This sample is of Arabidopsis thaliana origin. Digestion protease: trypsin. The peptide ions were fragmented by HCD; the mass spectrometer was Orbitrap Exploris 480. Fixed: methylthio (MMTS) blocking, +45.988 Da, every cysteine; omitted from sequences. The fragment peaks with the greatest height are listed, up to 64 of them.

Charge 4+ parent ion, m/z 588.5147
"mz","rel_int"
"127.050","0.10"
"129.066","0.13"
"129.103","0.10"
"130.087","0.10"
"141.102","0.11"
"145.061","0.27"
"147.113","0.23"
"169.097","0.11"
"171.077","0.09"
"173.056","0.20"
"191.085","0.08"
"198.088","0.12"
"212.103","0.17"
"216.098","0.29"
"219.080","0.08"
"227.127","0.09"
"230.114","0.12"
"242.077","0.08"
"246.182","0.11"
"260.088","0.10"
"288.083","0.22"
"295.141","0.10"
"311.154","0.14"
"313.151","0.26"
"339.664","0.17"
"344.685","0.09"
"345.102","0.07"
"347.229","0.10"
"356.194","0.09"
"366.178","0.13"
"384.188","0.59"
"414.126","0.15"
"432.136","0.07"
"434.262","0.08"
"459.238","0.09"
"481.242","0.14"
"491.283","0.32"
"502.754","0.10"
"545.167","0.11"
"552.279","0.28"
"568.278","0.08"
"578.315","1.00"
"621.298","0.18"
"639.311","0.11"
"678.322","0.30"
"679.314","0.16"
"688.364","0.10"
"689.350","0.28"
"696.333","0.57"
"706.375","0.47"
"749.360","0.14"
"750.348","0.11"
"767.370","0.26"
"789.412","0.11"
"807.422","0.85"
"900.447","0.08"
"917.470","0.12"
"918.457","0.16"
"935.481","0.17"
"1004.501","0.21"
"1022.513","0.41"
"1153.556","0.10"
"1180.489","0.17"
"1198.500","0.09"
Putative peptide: APNTPASGAN(deam)GDGSMSQTQSGSTVK (85%)
Modified residues: deamidation on N10
Formula: C92H151N29O41S
Intensity explained: 91%
Cleavages seen: 18 of 24
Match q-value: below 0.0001
From protein: Protease 1 (P15636)
Position in protein: 287-311
Protein's organism: Achromobacter lyticus
Observed mass: 2350.030 Da
Stretches of unproven order: A1-P2, N3-T4, N10-S14
Assignments: int SG-H2O = 127.050, int GA = 129.066, y1-H2O = 129.103, y1-NH3 = 130.087, a2 = 141.102, int SG = 145.061, y1 = 147.113, b2 = 169.097, int N(deam)G = 173.056, int SM-CO = 191.085, int NT-H2O = 198.088, int PN = 212.103, int NT = 216.098, int SM = 219.080, int QT = 230.114, int DGS-H2O = 242.077, y2 = 246.182, int DGS = 260.088, int N(deam)GD = 288.083, int PNT-H2O = 295.141, int PNT = 313.151, y7-H2O²⁺ = 344.685, int N(deam)GDG = 345.102, y3 = 347.229, a4 = 356.194, b4-H2O = 366.178, b4 = 384.188, y4 = 434.262, y9-H2O²⁺ = 459.238, b5 = 481.242, y5 = 491.283, y10-H2O²⁺ = 502.754, b6 = 552.279, y11-H2O²⁺ = 568.278, y6 = 578.315, b7-H2O = 621.298, b7 = 639.311, b8-H2O = 678.322, y7-H2O = 688.364, y7-NH3 = 689.350, b8 = 696.333, y7 = 706.375, b9-H2O = 749.360, b9-NH3 = 750.348, b9 = 767.370, y8-H2O = 789.412, y8 = 807.422, y9-H2O = 917.470, y9-NH3 = 918.457, y9 = 935.481, y10-H2O = 1004.501, y10 = 1022.513, y11 = 1153.556, b14-H2O = 1180.489, b14 = 1198.500